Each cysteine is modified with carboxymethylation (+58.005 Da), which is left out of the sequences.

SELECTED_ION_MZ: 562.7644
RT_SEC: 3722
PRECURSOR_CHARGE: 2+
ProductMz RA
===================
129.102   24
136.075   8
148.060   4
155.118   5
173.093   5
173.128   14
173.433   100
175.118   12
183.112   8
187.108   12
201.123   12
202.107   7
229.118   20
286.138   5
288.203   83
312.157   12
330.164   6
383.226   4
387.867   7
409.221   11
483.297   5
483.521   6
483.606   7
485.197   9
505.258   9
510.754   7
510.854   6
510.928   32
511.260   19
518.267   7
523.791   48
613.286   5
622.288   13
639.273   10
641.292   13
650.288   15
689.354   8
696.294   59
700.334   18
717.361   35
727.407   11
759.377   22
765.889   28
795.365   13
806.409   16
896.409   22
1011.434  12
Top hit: LDTVGS(fo)DAYR, probability 85%
Modifications: formylation on S6
Formula: C47H73N13O19
Calculated monoisotopic mass: 1123.5146 Da
Mass error: -0.3 ppm
Backbone bonds with an ion: 7 of 9
Stretches of unproven order: S6-D7, A8-Y9
Interpreted peaks:
imm(Y)	136.075
y1	175.118
a2	201.123
b2	229.118
b3-H2O	312.157
b3	330.164
y3	409.221
y5	639.273
y6	696.294
y7	795.365
y8	896.409
y9	1011.434

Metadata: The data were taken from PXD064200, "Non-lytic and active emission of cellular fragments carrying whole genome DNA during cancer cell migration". Biological source: Mus musculus. Proteins were digested with trypsin. MS used: Orbitrap Fusion.